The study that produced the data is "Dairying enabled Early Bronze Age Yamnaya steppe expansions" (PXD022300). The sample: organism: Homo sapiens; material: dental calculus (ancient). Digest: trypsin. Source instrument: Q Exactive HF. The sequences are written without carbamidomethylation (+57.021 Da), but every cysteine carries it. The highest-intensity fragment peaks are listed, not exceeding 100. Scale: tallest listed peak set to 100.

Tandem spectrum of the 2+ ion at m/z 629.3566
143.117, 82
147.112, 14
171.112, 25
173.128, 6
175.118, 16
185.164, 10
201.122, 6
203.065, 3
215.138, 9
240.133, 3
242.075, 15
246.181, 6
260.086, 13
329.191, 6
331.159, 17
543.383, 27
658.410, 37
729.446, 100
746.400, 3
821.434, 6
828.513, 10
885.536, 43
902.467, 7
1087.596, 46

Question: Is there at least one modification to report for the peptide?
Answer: Yes, it is modified: deamidation on N8.

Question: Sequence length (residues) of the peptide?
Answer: A total of 13 residues.

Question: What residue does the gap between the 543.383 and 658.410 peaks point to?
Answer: Gap 115.027: asparagine (N) with deamidation, residue mass 115.027.

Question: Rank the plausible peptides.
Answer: GIDSGVAN(deam)ALLVK
Confidence in the match: 99%
Could also be: none

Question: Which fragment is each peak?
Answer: y1 at 147.112 | y2 at 246.181 | y5 at 543.383 | y6 at 658.410 | y7 at 729.446 | y8 at 828.513 | y9 at 885.536 | y11 at 1087.596 | b2 at 171.112 | a2 at 143.117 | int DS at 203.065 | int DSG-H2O at 242.075 | int DSG at 260.086

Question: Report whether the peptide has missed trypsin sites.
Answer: Zero missed sites.

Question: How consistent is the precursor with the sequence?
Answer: The expected m/z is 629.3561, making the error +0.8 ppm.